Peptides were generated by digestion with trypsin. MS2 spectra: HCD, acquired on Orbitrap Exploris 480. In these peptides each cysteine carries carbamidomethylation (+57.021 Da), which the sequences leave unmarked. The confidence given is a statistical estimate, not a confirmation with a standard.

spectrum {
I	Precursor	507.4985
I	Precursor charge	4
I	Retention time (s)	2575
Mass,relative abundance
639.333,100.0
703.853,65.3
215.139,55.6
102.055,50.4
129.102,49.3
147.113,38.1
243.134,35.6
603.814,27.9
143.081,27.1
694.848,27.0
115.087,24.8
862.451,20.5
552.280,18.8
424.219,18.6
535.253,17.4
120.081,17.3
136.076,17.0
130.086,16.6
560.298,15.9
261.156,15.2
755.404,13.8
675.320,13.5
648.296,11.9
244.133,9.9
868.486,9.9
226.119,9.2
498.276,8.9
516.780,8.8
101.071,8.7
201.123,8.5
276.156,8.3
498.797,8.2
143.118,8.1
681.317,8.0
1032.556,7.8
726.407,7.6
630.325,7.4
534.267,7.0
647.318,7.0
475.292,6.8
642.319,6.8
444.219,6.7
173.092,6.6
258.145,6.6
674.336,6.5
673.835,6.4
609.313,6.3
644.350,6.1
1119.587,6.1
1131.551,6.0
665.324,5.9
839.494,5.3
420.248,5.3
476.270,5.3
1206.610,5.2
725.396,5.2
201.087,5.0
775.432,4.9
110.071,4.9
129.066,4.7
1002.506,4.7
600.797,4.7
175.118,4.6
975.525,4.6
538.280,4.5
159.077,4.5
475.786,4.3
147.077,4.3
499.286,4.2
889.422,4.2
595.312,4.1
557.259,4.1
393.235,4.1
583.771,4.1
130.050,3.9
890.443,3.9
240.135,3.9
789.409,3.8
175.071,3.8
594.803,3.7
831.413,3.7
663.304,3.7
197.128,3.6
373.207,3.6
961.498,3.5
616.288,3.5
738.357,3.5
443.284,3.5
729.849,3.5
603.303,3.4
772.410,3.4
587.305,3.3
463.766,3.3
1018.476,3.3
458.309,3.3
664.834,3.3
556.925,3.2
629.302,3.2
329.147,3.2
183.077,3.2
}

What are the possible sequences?
AAADKEKIEFNEEQYNK (high)

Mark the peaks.
immonium Q at 101.071; immonium E at 102.055; a2 at 115.087; immonium F at 120.081; y1-H2O at 129.102; y1-NH3 at 130.086; immonium Y at 136.076; b2 at 143.081; y1 at 147.113; y2-NH3 at 244.133; y2 at 261.156; b4 at 329.147; y3 at 424.219; y4-H2O at 534.267; b14+++ at 535.253; y4 at 552.280; b11-NH3++ at 600.797; b11++ at 609.313; y10-H2O++ at 648.296; y5-H2O at 663.304; b12-H2O++ at 664.834; b12-NH3++ at 665.324; b12++ at 673.835; b12++ M+1 at 674.336; y5 at 681.317; b13-NH3++ at 729.849; b13++ at 738.357
Probably co-isolated: IEASSGLSKEEIEK, 3+, precursor 507.27. Ions: b2 at 243.134; y2 at 276.156; y7 at 862.451; b10 at 1002.506; y9 at 1032.556; y10 at 1119.587; b11 at 1131.551